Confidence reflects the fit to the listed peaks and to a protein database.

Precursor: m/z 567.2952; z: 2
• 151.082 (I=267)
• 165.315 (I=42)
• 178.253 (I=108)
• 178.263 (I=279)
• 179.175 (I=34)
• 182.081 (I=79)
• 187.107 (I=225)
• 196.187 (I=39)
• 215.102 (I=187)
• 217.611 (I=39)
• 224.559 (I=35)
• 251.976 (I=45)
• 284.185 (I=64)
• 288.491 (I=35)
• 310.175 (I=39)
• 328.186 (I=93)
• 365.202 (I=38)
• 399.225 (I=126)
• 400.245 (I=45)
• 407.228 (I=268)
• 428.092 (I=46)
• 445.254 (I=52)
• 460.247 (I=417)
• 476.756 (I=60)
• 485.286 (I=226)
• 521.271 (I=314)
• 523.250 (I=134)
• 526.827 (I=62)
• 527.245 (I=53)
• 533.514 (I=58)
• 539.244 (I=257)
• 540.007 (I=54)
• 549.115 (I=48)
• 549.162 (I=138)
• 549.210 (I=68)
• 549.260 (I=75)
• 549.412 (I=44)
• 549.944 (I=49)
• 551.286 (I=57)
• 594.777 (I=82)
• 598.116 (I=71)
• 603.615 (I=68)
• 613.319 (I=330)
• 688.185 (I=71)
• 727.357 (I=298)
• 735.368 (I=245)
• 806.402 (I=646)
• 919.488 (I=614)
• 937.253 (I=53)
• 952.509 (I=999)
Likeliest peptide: DVIADVNPKY
Probability: 0.99
Next best: none found
Modifications: none | Formula: C51H80N12O17 | Theoretical neutral mass: 1132.5764 Da | Explained intensity: 64% | Bond coverage: 7 of 9 | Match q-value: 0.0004 | Species: Homo sapiens | Precursor neutral mass: 1132.576 Da | Order taken from the database: D1-V2, D5-V6
Peak annotations: 952.509 b9; 806.402 y7; 919.488 y8; 460.247 y8^2; 613.319 b6; 521.271 y4; 727.357 b7; 407.228 y3; 735.368 y6; 187.107 a2; 215.102 b2; 399.225 b4; 328.186 b3; 182.081 y1; 476.756 b9^2; 310.175 y2

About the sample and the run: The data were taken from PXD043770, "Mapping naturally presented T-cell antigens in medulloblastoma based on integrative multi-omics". The sample material stems from Homo sapiens. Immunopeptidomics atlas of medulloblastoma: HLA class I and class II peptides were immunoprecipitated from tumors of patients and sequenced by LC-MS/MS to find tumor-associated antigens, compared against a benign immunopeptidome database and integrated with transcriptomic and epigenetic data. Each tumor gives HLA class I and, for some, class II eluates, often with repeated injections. Conditions of this sample: material: brain tumor tissue; clinical group: medulloblastoma; extract: HLA class I immunoprecipitation (W6/32). Note that the peptides were measured with no protease digestion. Setup: Orbitrap Fusion Lumos, CID.